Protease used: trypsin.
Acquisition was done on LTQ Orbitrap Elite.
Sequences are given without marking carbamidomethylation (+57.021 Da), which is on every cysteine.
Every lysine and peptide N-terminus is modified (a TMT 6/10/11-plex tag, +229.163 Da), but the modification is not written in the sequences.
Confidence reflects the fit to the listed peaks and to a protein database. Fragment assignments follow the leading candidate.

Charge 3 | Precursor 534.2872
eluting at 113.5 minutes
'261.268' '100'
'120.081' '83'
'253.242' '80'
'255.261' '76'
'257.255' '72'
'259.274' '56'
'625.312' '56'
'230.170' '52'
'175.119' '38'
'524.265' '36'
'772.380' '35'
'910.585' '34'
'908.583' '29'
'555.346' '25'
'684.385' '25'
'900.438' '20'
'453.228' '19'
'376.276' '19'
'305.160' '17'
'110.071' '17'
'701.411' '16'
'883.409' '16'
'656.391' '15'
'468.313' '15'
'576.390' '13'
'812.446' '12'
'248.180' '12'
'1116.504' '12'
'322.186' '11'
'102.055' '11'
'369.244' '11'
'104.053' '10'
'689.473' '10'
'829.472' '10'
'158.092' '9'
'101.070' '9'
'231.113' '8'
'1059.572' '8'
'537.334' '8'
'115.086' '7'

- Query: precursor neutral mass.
  A neutral mass of 1599.840 Da follows from (m/z − 1.00728) × 3.

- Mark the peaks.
  120.08: Imm-F
625.31: y5
230.17: cleaved tag
175.12: y1
524.27: y4
772.38: y6
555.35: b3-NH3
684.39: b4-NH3
900.44: y7
453.23: y3
305.16: y2-NH3
701.41: b4
883.41: y7-NH3
468.31: b2-NH3
812.45: b5-NH3
1116.50: y9
322.19: y2
102.06: Imm-E
104.05: Imm-M
829.47: b5
158.09: y1-NH3
101.07: Imm-Q
1059.57: b7-H2O

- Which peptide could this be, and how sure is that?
  RVSEQFTAMFR
Conf.: near certain, 99%